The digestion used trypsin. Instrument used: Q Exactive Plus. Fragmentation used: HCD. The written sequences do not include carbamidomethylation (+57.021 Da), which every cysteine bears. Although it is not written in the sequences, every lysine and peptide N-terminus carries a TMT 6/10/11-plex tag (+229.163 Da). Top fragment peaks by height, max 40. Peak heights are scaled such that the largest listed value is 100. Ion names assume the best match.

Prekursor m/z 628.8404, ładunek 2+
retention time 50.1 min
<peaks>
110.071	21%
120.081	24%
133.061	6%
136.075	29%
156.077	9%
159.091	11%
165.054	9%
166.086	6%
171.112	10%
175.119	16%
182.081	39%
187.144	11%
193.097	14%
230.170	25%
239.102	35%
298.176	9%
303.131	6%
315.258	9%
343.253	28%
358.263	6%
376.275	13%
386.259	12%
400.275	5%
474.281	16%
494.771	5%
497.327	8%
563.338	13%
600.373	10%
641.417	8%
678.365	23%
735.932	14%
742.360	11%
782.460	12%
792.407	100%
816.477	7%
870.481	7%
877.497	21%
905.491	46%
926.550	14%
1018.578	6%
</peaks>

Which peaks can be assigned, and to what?
136.075 imm Y; 171.112 LG internal; 182.081 y_1; 230.170 intact tag; 239.102 y_2; 315.258 a_1; 343.253 b_1; 400.275 b_2; 563.338 b_3; 678.365 b_4; 792.407 b_5; 877.497 a_6; 905.491 b_6; 1018.578 b_7

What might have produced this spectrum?
IGYDNILGY 99%